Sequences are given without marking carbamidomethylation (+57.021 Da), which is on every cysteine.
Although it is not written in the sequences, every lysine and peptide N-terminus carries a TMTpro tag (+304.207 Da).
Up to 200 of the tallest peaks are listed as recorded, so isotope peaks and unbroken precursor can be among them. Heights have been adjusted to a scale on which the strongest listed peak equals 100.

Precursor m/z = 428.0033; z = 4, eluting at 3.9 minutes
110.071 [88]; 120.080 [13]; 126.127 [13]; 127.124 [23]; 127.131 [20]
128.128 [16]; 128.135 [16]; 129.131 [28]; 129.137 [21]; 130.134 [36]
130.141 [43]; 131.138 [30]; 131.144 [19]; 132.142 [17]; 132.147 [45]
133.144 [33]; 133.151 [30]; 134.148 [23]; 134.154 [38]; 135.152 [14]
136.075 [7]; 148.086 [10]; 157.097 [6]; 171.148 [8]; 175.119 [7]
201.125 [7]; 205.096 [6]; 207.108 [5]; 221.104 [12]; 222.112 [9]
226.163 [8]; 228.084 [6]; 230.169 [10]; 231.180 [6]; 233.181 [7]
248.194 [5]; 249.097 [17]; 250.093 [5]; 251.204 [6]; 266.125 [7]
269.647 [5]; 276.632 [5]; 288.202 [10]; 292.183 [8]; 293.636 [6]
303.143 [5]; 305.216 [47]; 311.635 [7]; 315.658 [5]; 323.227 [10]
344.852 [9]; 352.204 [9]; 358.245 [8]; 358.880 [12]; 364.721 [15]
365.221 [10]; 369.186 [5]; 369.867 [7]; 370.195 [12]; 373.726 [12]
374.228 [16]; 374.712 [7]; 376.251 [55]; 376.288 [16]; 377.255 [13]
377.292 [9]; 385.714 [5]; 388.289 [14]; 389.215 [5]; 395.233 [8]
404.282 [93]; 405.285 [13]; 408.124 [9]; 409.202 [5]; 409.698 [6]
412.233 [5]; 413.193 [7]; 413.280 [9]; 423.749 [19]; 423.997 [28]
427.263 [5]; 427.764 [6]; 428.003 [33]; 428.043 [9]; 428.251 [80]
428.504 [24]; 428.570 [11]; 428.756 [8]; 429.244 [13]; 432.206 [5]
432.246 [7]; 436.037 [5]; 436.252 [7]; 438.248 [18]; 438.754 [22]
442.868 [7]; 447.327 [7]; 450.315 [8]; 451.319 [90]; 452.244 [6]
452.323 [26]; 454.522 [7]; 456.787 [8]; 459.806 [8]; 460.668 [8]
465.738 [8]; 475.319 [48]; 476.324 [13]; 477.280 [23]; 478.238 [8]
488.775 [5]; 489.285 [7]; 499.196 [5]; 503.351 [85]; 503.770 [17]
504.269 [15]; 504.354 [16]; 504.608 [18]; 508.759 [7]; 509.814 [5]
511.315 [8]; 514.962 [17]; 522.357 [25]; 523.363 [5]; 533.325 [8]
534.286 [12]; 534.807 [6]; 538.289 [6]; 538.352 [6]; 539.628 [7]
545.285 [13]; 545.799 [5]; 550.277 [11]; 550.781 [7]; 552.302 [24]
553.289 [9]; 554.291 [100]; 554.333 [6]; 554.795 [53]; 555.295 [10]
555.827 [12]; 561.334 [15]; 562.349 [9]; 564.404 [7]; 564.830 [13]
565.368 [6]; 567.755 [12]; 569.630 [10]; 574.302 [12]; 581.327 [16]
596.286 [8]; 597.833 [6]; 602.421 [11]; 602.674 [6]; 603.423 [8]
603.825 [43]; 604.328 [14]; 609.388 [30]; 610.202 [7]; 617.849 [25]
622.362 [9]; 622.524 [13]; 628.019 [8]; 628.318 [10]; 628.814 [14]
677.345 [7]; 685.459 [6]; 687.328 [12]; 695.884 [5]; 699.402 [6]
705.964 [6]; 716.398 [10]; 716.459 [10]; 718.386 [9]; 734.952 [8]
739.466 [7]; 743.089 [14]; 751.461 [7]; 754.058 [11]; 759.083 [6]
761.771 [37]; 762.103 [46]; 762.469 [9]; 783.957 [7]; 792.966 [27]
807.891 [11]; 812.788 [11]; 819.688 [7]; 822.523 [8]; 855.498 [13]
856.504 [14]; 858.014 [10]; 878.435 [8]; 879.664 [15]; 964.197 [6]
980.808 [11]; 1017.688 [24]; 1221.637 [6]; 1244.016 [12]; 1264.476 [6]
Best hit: VVVTMEHSAK
Posterior probability: 99%
Modifications: only the fixed ones
Calculated mass: 1707.9839 Da
Error: +0.1 ppm
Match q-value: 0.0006
Protein match: Succinyl-CoA:3-ketoacid coenzyme A transferase 1, mitochondrial (OXCT1, P55809)
Peak assignments: immonium H = 110.071 | reporter = 126.127 | reporter = 127.124 | reporter = 127.131 | reporter = 128.128 | reporter = 128.135 | reporter = 129.131 | reporter = 129.137 | reporter = 130.134 | reporter = 130.141 | reporter = 131.138 | reporter = 131.144 | reporter = 132.142 | reporter = 132.147 | reporter = 133.144 | reporter = 133.151 | reporter = 134.148 | reporter = 134.154 | reporter = 135.152 | y1(2+) = 226.163 | intact tag = 305.216 | y4-H2O(2+) = 364.721 | y4-H2O(2+)+i = 365.221 | y7(3+) = 369.867 | y4(2+) = 373.726 | a1 = 376.288 | a1+i = 377.292 | b1 = 404.282 | b1+i = 405.285 | parent-NH3(4+) = 423.749 | parent-NH3(4+)+i = 423.997 | parent(4+) = 428.003 | y5(2+) = 438.248 | y1 = 451.319 | y1+i = 452.323 | int. TMEH = 499.196 | b2 = 503.351 | y6(2+) = 503.770 | y6(2+)+i = 504.269 | b2+i = 504.354 | y2 = 522.357 | y2+i = 523.363 | y7-H2O(2+) = 545.285 | y7(2+) = 554.291 | y7(2+)+i = 554.795 | y7(2+)+2i = 555.295 | b3 = 602.421 | b3+i = 603.423 | y8(2+) = 603.825 | y8(2+)+i = 604.328 | y3 = 609.388 | b4-H2O = 685.459

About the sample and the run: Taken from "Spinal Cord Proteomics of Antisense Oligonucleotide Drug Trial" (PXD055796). The sample was prepared from Homo sapiens. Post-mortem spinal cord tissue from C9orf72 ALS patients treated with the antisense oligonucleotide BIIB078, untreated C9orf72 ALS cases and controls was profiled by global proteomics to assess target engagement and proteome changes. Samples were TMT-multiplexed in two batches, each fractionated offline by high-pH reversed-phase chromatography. Digestion protease: trypsin. Spectra were acquired by HCD fragmentation; the instrument was Orbitrap Astral.